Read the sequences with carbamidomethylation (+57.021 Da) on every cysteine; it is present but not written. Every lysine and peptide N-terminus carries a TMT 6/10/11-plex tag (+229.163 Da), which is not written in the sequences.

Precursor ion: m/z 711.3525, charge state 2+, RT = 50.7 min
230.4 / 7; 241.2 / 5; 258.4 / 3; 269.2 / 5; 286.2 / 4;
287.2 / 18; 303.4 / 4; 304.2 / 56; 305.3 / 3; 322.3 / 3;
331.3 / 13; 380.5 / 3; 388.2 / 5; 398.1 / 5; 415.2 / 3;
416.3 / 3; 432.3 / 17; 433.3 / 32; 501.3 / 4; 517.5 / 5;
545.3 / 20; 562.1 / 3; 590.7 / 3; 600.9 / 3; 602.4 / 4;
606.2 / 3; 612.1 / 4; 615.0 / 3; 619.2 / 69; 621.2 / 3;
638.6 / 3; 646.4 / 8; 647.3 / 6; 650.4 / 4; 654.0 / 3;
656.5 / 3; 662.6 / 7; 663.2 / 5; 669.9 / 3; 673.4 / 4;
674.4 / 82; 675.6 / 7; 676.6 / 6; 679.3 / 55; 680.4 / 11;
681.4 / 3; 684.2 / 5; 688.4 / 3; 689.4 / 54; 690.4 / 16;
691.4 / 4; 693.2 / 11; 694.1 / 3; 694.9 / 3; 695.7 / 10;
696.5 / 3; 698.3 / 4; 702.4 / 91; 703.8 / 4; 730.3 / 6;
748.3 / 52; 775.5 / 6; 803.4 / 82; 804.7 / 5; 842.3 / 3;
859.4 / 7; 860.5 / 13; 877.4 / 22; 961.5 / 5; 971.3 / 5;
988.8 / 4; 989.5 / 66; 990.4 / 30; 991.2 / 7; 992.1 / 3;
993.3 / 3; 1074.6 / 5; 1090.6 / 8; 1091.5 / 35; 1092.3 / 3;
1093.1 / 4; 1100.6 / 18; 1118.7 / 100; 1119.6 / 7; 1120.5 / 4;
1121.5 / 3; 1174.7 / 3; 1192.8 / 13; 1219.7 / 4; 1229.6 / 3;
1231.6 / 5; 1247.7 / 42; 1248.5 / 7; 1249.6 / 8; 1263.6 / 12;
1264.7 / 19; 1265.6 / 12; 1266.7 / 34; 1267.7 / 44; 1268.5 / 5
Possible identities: {"TTLEEGEEER": "99%"}
Mods: only the fixed ones
Calculated mass: 1420.6885 Da
Precursor error: +1.4 ppm
Share of listed intensity explained: 65%
Protein's organism: Paratrimastix pyriformis
Peak identities: y2-18 286.2 | y2-17 287.2 | y2 304.2 | b1 331.3 | y3-18 415.2 | b2 432.3 | y3 433.3 | b3 545.3 | y5 619.2 | a4 646.4 | b4-18 656.5 | b4 674.4 | b4 M+1 675.6 | p-18^2+ 702.4 | y6-18 730.3 | y6 748.3 | a5 775.5 | b5 803.4 | y7-18 859.4 | b6 860.5 | y7 877.4 | a7 961.5 | b7 989.5 | y8 990.4 | y9-17 1074.6 | a8 1090.6 | y9 1091.5 | b8-18 1100.6 | b8 1118.7 | b8 M+1 1119.6 | b9-18 1229.6 | b9 1247.7 | b9 M+1 1248.5

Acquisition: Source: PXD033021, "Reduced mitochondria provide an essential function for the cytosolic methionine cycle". Species: Paratrimastix pyriformis. Sample conditions: material: cells; tmt channels: differential centrifugation subcellular fractions (LOPIT). Proteolytic enzyme: trypsin. The peptide ions were fragmented by CID; the mass spectrometer was Orbitrap Fusion. Fragments were measured at unit resolution, so match them within 0.5 m/z.